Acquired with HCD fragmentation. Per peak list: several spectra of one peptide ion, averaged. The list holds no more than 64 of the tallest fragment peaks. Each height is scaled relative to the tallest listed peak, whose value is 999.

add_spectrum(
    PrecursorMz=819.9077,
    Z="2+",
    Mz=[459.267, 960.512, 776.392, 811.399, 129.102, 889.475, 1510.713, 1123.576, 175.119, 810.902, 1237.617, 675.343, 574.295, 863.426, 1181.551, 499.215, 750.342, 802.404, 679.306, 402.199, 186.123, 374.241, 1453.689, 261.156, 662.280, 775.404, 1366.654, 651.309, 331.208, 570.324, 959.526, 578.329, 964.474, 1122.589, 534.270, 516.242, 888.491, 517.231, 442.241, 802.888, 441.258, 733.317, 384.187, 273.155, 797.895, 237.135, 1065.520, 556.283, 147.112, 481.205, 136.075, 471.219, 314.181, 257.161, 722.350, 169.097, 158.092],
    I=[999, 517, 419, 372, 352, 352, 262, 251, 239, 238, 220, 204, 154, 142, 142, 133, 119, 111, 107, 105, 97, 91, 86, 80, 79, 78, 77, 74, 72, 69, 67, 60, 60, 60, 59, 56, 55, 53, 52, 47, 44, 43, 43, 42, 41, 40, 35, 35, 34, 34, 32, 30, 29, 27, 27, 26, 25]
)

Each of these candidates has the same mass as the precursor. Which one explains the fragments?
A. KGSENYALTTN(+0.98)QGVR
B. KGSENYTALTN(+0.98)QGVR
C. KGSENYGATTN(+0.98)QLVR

A, peptide KGSENYALTTN(+0.98)QGVR. Matched ions (b and y): 22 for A, 18 for B and 12 for C.

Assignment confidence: high, 99%
Fragment matches: 175.119 -> y1, 331.208 -> y3, 459.267 -> y4, 574.295 -> y5, 675.343 -> y6, 776.392 -> y7, 889.475 -> y8, 960.512 -> y9, 1123.576 -> y10, 1237.617 -> y11, 1366.654 -> y12, 1453.689 -> y13, 1510.713 -> y14, 186.123 -> b2, 273.155 -> b3, 402.199 -> b4, 516.242 -> b5, 679.306 -> b6, 750.342 -> b7, 863.426 -> b8, 964.474 -> b9, 1065.520 -> b10, 158.092 -> y1-NH3, 257.161 -> y2-NH3, 314.181 -> y3-NH3, 441.258 -> y4-H2O, 442.241 -> y4-NH3, 169.097 -> b2-NH3, 384.187 -> b4-H2O, 499.215 -> b5-NH3, 662.280 -> b6-NH3, 733.317 -> b7-NH3, 651.309 -> a6, 722.350 -> a7, 810.902 -> precursor-H2O²⁺, 811.399 -> precursor-NH3²⁺, 136.075 -> imm(Y)